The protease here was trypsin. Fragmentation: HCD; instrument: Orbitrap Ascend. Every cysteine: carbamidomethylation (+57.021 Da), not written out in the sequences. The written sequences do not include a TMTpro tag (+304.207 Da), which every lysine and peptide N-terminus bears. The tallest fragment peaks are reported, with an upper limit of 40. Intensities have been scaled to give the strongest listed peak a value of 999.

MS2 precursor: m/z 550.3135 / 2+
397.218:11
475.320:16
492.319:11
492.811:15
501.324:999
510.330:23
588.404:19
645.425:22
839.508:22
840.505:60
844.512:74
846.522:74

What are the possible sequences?
GILGLS[Phospho]R (high)

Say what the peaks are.
475.32 b2 | 501.32 p-H3PO4 2+ | 588.40 b3 | 645.43 b4

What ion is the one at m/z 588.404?
You are looking at b3 at m/z 588.404, which corresponds to the first 3 residues (GIL), charge 1+.